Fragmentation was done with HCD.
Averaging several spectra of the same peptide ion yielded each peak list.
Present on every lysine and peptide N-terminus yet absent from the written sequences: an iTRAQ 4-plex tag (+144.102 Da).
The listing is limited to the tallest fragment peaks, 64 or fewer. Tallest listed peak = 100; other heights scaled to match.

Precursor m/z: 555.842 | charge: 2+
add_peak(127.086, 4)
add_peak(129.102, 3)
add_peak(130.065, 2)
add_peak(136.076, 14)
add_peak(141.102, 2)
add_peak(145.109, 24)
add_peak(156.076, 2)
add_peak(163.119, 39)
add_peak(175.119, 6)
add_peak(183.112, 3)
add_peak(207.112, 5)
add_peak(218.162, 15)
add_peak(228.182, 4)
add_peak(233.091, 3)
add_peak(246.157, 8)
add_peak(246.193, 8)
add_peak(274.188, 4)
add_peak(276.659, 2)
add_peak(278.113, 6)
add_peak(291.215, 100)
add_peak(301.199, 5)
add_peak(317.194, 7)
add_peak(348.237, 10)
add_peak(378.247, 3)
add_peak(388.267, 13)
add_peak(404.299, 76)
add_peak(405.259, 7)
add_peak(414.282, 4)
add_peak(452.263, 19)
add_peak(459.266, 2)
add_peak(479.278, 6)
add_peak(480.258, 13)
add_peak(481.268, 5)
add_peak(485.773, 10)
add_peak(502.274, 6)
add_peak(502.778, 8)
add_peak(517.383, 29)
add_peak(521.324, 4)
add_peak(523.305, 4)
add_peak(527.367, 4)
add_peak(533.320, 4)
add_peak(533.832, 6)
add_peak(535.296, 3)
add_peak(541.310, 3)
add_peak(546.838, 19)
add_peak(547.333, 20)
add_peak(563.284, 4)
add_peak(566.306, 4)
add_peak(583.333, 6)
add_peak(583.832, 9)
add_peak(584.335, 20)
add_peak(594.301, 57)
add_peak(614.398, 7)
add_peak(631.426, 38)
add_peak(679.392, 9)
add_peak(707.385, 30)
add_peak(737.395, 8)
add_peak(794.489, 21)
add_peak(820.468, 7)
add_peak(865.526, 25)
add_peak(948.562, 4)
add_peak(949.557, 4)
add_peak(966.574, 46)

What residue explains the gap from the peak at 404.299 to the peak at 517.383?
The gap is 113.084, which matches leucine or isoleucine (L/I), residue mass 113.084.

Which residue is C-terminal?
Lysine (K).

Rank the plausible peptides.
TAYNLIK
Probability: 85%
Other candidates: TAYNILK (confidence 10%)
Leucine and isoleucine cannot be told apart here.

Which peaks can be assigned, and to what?
291.215 y_1 +K; 404.299 y_2 +I; 517.383 y_3 +L; 631.426 y_4 +N; 794.489 y_5 +Y; 865.526 y_6 +A; 246.157 b_1 +T; 317.194 b_2 +A; 480.258 b_3 +Y; 594.301 b_4 +N; 707.385 b_5 +L; 820.468 b_6 +I; 274.188 y_1-NH3; 614.398 y_4-NH3; 218.162 a_1; 452.263 a_3; 566.306 a_4; 679.392 a_5; 546.838 precursor-H2O^2+; 547.333 precursor-NH3^2+; 278.113 int. YN; 136.076 imm. Y; 145.109 whole tag; 481.268 b_3 M+1

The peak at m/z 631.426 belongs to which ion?
The m/z 631.426 peak is y_4, meaning the last 4 residues (NLIK), charge 1+.

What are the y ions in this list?
y1, y2, y3, y4, y5 and y6.

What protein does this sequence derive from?
Flap endonuclease 1 (FEN1, Q7K734), residues 258 to 264; the same sequence is also encoded elsewhere (other genes: 1).